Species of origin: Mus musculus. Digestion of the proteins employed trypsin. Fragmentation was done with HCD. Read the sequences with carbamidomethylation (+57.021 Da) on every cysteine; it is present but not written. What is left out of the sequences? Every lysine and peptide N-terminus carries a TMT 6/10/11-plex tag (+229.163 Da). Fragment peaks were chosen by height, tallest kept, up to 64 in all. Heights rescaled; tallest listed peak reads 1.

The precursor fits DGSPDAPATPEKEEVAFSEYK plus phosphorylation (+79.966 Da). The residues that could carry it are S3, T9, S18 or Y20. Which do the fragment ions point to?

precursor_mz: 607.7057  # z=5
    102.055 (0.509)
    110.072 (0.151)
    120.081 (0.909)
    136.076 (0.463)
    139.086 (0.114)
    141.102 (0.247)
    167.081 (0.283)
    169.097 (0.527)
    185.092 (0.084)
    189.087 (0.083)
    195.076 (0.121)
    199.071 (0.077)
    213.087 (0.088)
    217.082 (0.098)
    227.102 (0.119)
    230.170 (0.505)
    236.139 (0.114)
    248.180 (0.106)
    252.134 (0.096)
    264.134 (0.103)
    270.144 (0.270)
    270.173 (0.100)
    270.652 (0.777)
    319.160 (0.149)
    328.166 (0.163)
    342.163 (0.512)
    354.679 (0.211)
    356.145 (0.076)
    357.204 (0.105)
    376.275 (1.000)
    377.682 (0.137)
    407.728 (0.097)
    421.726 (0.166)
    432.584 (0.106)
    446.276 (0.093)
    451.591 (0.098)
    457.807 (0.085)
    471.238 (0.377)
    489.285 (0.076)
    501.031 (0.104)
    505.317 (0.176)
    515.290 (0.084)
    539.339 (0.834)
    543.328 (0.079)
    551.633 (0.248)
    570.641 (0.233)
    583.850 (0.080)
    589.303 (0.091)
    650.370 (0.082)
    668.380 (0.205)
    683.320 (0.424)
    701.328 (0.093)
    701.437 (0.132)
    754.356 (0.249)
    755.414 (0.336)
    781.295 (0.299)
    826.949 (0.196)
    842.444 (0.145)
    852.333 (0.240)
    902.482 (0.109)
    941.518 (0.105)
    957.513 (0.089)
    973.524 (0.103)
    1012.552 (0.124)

The signal assigned to b5 at 781.295 and b6 at 852.333 is compatible with S3 and not with T9. Looking at y4 at 755.414, b5 at 781.295 and b6 at 852.333, the match is with S3, not with S18. The signal assigned to y2 at 539.339, y4 at 755.414 and b5 at 781.295 is compatible with S3 and not with Y20. Position of the modification: S3. Written out: DGS(+79.97)PDAPATPEKEEVAFSEYK.

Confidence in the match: secure
Marked peaks:
376.275,y1
539.339,y2
270.173,y2++
668.380,y3
755.414,y4
902.482,y5
973.524,y6
957.513,y12++
781.295,b5
852.333,b6
650.370,y3-H2O
471.238,b3-H3PO4
683.320,b5-H3PO4
754.356,b6-H3PO4
141.102,int AP-CO
169.097,int AP
185.092,int PD-CO
189.087,int SE-CO
199.071,int SE-H2O
213.087,int PD
217.082,int SE
227.102,int PE
252.134,int PAT-H2O
270.144,int PAT
842.444,int PEKEE
941.518,int PEKEEV
102.055,Imm-E
120.081,Imm-F
136.076,Imm-Y
230.170,cleaved tag